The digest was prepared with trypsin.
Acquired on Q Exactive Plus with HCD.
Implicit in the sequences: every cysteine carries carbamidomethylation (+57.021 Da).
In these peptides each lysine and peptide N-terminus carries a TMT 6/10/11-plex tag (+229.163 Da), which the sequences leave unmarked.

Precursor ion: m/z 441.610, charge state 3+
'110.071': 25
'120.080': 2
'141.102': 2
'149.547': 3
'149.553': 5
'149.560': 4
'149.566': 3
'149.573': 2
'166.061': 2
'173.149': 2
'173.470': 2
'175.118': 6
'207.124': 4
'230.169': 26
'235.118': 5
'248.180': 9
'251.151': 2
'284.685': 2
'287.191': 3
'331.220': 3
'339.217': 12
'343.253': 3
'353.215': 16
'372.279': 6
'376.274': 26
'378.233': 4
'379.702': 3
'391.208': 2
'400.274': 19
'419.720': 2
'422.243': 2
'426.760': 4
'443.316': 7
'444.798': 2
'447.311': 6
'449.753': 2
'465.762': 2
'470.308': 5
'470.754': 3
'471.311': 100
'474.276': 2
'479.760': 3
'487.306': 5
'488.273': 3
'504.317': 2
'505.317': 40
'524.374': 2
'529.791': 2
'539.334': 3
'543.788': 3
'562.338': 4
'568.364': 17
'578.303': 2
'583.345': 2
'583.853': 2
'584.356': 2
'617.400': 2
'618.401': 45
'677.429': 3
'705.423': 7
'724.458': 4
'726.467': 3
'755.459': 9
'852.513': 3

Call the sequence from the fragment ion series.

At charge 3+, a precursor m/z of 441.610 gives a neutral mass of 1321.808 Da.

With water plus a proton (19.018) as the starting point, the y ladder from the C-terminus reads:
y1 376.274: +357.256 = K(+229.16)
y2 505.317: +129.043 = E
y3 618.401: +113.084 = L/I
y4 755.459: +137.058 = H
y5 852.513: +97.054 = P
The whole peptide (MH+) lies 470.30 above the last y ion, matching a gap, perhaps L/I + Q, after taking off the terminal +229.16

Take a proton (1.007) as the start and read the b series from the N-terminus:
b1 287.191: +286.184 = G with the terminal +229.16
b2 400.274: +113.083 = L/I
b3 471.311: +71.037 = A
b4 568.364: +97.053 = P
b5 705.423: +137.059 = H
From the last b ion up to MH+ less water: 599.38 = an unassigned stretch

GLAPHLEK is the matched peptide, and its calculated mass is 1321.812 Da. The steps do not tell L from I, so the letters chosen there are not shown by the ladders.

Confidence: almost certain
Fragment assignments:
mz,ion
471.31,b3
618.40,y3
505.32,y2
376.27,y1
230.17,tag ion
110.07,imm. H
400.27,b2
568.36,b4
353.22,b5(2+)
755.46,y4
705.42,b5
443.32,a3
372.28,a2
487.31,y2-H2O
235.12,int(PH)
207.12,int(PH-CO)
378.23,y4(2+)
426.76,y5(2+)
287.19,b1
852.51,y5
677.43,a5
474.28,b7(2+)
251.15,int(HL)